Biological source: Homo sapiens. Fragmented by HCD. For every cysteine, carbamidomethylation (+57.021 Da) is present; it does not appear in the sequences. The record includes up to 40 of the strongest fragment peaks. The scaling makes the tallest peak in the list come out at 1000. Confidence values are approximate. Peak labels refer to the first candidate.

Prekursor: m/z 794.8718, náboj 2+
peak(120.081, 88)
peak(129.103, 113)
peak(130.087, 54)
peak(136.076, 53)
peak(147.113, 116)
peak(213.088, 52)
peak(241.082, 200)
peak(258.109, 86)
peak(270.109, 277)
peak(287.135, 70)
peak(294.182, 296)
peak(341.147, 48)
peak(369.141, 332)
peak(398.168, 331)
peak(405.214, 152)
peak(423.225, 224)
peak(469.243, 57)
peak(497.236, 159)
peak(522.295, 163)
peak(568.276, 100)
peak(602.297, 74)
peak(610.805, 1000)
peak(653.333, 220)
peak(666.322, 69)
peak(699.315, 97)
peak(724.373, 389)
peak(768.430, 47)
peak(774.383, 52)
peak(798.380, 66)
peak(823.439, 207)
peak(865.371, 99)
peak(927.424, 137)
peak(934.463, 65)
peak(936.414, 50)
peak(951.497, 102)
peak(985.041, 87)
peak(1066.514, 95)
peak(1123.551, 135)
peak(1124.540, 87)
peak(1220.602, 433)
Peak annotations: 147.11 [y1 +K], 294.18 [y2 +F], 423.23 [y3 +E], 522.30 [y4 +V], 653.33 [y5 +M], 724.37 [y6 +A], 823.44 [y7 +V], 951.50 [y8 +Q], 1123.55 [y10 +GD], 1220.60 [y11 +P], 610.81 [y11^2+], 241.08 [b2 +(-17.03)-QE], 369.14 [b3 +Q], 865.37 [b8], 936.41 [b9 +A], 129.10 [y1-H2O], 130.09 [y1-NH3], 405.21 [y3-H2O], 602.30 [y11-NH3^2+], 666.32 [y12-NH3^2+], 213.09 [a2], 341.15 [a3], 258.11 [internal EQ], 270.11 [internal PGD], 398.17 [internal QPGD], 497.24 [internal PGDQV], 568.28 [internal PGDQVA], 120.08 [Imm-F]
Proposed sequence: (-17.03)-QEQPGDQVAMVEFK 99%
Modified residues: cyclisation to pyroglutamate on the N-terminus
Calculated monoisotopic mass: 1587.7239 Da
Explained intensity: 86%
Bond coverage: 11 of 13
Protein match: Ankyrin repeat domain-containing protein 55 (ANKRD55, Q3KP44)
Species: Homo sapiens